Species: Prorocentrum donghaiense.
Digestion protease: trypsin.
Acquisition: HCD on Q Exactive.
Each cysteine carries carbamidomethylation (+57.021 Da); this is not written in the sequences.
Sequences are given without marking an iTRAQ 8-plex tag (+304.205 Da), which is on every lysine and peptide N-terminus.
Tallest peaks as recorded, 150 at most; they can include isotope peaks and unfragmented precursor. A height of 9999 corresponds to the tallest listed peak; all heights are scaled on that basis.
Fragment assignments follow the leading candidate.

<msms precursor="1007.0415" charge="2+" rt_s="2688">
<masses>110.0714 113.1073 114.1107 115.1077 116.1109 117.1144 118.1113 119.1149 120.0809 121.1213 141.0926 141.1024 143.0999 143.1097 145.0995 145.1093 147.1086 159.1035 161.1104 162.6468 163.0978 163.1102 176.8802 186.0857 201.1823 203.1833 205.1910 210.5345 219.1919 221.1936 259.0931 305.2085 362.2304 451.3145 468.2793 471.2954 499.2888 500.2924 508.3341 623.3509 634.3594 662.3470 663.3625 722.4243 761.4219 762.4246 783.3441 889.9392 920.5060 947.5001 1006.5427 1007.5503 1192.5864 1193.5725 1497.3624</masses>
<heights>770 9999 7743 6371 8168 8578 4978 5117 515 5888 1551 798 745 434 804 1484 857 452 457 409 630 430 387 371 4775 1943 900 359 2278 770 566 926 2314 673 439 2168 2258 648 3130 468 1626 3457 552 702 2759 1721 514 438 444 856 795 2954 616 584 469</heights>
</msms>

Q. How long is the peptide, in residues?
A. 12 residues long.

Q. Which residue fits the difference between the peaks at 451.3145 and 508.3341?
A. Peak-to-peak difference 57.0196; matches glycine (G), residue mass 57.0215.

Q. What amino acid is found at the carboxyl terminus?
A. It is lysine (K).

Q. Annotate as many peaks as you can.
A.
immonium H 110.0714
reporter ion 113.1073
reporter ion 114.1107
reporter ion 115.1077
reporter ion 116.1109
reporter ion 117.1144
reporter ion 118.1113
reporter ion 119.1149
reporter ion 121.1213
whole tag 305.2085
b1 362.2304
y1 451.3145
y6++ 468.2793
a2 471.2954
b2 499.2888
b2 isotope 500.2924
y2 508.3341
y3 623.3509
a3 634.3594
b3 662.3470
y4 722.4243
b4 761.4219
b4 isotope 762.4246
b5 947.5001
b7 1192.5864

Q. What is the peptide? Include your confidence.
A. GHYVWMNVVDGK (prob. 0.99)

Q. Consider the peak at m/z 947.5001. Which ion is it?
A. For m/z 947.5001, the assignment is b5: the first 5 residues (GHYVW), charge 1+.

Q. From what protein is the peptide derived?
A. Uncharacterized protein (PCOR1329_LOCUS66404, A0ABN9WGU6, Prorocentrum cordatum), residues 397 to 408.

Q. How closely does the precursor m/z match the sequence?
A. Calculation gives m/z 1007.0454, hence an error of -3.9 ppm.

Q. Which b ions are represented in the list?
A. b1, b2, b3, b4, b5 and b7.